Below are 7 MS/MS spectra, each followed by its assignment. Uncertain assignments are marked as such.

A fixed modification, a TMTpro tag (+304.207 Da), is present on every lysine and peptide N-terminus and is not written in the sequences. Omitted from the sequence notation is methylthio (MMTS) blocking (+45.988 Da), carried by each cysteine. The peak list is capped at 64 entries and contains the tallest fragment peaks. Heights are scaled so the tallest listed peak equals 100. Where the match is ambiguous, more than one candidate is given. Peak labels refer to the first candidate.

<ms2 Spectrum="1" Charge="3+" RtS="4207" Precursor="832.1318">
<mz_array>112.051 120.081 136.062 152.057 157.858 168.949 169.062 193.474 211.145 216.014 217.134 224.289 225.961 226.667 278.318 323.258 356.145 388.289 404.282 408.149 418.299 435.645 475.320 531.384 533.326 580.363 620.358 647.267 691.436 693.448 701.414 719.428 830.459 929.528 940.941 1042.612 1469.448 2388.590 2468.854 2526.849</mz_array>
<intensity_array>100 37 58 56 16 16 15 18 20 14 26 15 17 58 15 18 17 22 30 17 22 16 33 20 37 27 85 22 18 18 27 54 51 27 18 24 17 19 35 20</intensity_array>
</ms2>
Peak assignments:
- y2 +EK, 580.363
- y3 +L, 693.448
- b1 +V, 404.282
- b2 +A, 475.320
- b4 +PE, 701.414
- b5 +E, 830.459
- b6 +V, 929.528
- b7 +L, 1042.612
- internal-PEE, 356.145
- internal-PFTEGD, 647.267
- imm(F), 120.081
Proposed peptide: VAPEEVLPFTEGDILEK (prob. 99%)
Molecular formula: C102[13C]14H186N20[15N]4O35
Mass error: -5.1 ppm
Cleavages seen: 8 of 16
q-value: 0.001

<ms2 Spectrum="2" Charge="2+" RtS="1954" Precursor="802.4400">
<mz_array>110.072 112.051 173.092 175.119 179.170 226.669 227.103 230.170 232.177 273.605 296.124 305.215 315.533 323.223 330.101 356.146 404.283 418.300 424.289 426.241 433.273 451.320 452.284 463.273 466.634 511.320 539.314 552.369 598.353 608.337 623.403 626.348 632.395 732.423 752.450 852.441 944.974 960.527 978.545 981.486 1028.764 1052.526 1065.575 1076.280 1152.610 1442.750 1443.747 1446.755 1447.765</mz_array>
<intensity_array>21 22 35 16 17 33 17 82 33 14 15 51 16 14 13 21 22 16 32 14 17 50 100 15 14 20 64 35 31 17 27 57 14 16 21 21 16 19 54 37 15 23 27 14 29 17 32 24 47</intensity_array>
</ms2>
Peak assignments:
- y1 +K, 451.320
- y2 +T, 552.369
- y3 +A, 623.403
- y4 +E, 752.450
- y6 +PE, 978.545
- y7 +S, 1065.575
- y8 +S, 1152.610
- b1 +F, 452.284
- b2 +S, 539.314
- b3 +S, 626.348
- b5 +PE, 852.441
- b6 +E, 981.486
- b7 +A, 1052.526
- y6-H2O, 960.527
- b3-H2O, 608.337
- a1, 424.289
- a2, 511.320
- a3, 598.353
- internal-AT, 173.092
- internal-PE, 227.103
- internal-PEE, 356.146
- whole tag, 305.215
Proposed peptide: FSSPEEATK (prob. 99%)
Molecular formula: C59[13C]14H116N12[15N]4O23
Mass error: -6.0 ppm
Cleavages seen: 7 of 8
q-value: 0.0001

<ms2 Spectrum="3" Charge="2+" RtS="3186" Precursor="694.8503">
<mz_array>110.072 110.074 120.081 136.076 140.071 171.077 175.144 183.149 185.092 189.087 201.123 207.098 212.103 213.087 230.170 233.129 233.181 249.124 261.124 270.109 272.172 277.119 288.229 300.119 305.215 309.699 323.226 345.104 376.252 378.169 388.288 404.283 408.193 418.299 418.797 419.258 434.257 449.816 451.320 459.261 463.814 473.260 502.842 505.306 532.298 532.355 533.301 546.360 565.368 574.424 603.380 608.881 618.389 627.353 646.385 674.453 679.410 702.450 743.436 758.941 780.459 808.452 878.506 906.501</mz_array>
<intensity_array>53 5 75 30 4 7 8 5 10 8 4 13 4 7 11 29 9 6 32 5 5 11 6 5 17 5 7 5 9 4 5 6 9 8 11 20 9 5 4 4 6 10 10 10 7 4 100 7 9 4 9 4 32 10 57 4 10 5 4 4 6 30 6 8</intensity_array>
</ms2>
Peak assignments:
- y2 +TS, 207.098
- b1 +N, 419.258
- b2 +N, 533.301
- b3 +I, 646.385
- b4 +P, 743.436
- b5 +Y, 906.501
- y2-H2O, 189.087
- a2, 505.306
- a3, 618.389
- a5, 878.506
- internal-PY-CO, 233.129
- internal-FE-CO, 249.124
- internal-PY, 261.124
- internal-FE, 277.119
- internal-FET, 378.169
- internal-PYF, 408.193
- imm(F), 120.081
- imm(Y), 136.076
- whole tag, 305.215
Proposed peptide: NNIPYFETS (prob. 98%)
Molecular formula: C57[13C]7H94N12[15N]2O20
Mass error: -6.0 ppm
Cleavages seen: 6 of 8
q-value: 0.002

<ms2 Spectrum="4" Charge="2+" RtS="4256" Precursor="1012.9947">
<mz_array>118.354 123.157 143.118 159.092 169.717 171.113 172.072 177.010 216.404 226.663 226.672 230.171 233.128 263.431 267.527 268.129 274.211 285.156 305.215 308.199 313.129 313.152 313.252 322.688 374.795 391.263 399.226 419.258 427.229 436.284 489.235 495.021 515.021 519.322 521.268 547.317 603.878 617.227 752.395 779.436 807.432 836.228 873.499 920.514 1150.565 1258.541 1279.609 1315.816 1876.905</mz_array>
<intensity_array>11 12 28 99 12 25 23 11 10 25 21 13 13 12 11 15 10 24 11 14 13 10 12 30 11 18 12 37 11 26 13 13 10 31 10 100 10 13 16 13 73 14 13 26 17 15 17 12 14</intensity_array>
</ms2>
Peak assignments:
- b1 +N, 419.258
- b2 +Q, 547.317
- b4 +PY, 807.432
- b5 +I, 920.514
- b7 +DD, 1150.565
- b8 +E, 1279.609
- y2-H2O, 171.113
- y3-H2O, 285.156
- y4-NH3, 399.226
- a1, 391.263
- a2, 519.322
- a4, 779.436
- internal-NG, 172.072
- internal-PYID, 489.235
- imm(W), 159.092
- whole tag, 305.215
Proposed peptide: NQPYIDDEWSGLNGL (prob. 80%) or none of these (prob. 20%)

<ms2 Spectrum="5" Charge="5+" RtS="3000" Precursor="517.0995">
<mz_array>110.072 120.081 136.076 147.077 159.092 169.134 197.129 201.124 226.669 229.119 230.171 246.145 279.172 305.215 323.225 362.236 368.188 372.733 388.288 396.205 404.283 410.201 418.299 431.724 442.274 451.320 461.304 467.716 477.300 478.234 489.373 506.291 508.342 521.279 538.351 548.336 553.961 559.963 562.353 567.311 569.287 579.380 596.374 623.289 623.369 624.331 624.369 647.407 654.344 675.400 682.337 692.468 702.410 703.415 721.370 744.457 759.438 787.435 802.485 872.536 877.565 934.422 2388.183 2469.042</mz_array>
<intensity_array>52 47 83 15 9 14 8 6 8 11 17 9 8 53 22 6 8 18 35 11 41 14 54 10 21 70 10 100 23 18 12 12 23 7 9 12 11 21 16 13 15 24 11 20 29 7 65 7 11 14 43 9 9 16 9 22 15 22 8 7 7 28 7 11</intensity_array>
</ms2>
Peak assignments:
- y1 +K, 451.320
- y2 +Q, 579.380
- y3 +L, 692.468
- b2 +FD, 567.311
- b3 +D, 682.337
- b4^2 +H, 410.201
- b5 +D, 934.422
- b5^2, 467.716
- b8^2 +PVD, 623.289
- b9^3 +K, 559.963
- y2-NH3, 562.353
- a3, 654.344
- internal-VDK, 647.407
- internal-PVDK, 744.457
- imm(H), 110.072
- imm(F), 120.081
- whole tag, 305.215
Proposed peptide: FDDHDPVDKIVLQK (prob. 99%)
Molecular formula: C99[13C]21H192N22[15N]6O33
Mass error: -4.7 ppm
Cleavages seen: 9 of 13
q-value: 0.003

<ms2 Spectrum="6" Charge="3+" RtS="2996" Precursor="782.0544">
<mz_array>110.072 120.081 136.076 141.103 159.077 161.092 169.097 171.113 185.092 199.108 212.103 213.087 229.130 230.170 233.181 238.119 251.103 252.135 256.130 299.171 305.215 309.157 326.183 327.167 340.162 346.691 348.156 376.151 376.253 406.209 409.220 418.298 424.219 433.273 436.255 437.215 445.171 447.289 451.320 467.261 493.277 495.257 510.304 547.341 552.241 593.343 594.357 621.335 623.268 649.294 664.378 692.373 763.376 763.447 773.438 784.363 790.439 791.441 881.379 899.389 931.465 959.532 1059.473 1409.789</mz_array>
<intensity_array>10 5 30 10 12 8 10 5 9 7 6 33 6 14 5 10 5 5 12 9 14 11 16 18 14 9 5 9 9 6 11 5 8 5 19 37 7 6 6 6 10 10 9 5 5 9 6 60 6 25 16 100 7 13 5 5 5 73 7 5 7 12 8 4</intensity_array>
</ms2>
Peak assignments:
- y2 +AA, 161.092
- y6, 623.268
- y11, 1059.473
- b1 +M, 436.255
- b2 +G, 493.277
- b3 +Q, 621.335
- b4 +A, 692.373
- b5 +V, 791.441
- b7 +PA, 959.532
- b5-H2O, 773.438
- a3, 593.343
- a4, 664.378
- a5, 763.447
- internal-PA-CO, 141.103
- internal-TG, 159.077
- internal-PA, 169.097
- internal-AV, 171.113
- internal-PD-CO, 185.092
- internal-PT, 199.108
- internal-PGG, 212.103
- internal-PD, 213.087
- internal-PTG-H2O, 238.119
- internal-YS, 251.103
- internal-PPG, 252.135
- internal-PTG, 256.130
- internal-QAV, 299.171
- internal-PPGG, 309.157
- internal-APTG, 327.167
- internal-PGGQ, 340.162
- internal-PDY, 376.151
- internal-PAPTG, 424.219
- internal-PPGGQ, 437.215
- internal-PAPTGA, 495.257
- internal-PGGQPD, 552.241
- imm(Y), 136.076
- whole tag, 305.215
Proposed peptide: MGQAVPAPTGAPPGGQPDYSAA (prob. 90%)
Molecular formula: C96[13C]7H159N25[15N]2O33S
Mass error: -3.2 ppm
Cleavages seen: 9 of 21
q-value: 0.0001

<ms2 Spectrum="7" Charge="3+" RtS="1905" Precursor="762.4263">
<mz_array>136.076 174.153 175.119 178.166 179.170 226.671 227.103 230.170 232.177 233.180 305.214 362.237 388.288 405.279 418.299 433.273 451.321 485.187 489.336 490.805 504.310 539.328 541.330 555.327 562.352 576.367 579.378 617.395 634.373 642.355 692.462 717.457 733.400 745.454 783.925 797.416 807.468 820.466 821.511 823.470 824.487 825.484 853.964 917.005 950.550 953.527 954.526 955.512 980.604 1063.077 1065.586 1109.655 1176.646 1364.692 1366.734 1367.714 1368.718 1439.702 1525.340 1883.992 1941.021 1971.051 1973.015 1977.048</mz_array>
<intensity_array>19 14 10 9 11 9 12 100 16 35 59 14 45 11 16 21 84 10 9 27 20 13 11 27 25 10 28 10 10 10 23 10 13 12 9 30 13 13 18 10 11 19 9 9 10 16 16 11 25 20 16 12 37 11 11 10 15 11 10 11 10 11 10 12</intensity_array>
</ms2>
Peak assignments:
- y1 +K, 451.321
- y2 +Q, 579.378
- y3 +L, 692.462
- y4 +E, 821.511
- y5 +E, 950.550
- y7 +PE, 1176.646
- b1 +G, 362.237
- b2 +A, 433.273
- b4 +KD, 980.604
- b4^2, 490.805
- b5 +E, 1109.655
- b5^2, 555.327
- b9^2, 797.416
- b10^2 +L, 853.964
- y2-NH3, 562.352
- y11-H2O^2, 953.527
- a2, 405.279
- internal-EPEE, 485.187
- whole tag, 305.214
Proposed peptide: GAKDEPEEELQK (prob. 99%)
Molecular formula: C81[13C]21H168N18[15N]6O33
Mass error: -7.1 ppm
Cleavages seen: 9 of 11
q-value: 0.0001

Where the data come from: The sample was obtained from Homo sapiens. Sample conditions: strain: LNCaP; material: nuclear lysate. enzyme=trypsin. Which instrument and fragmentation? Orbitrap Exploris 480 and HCD.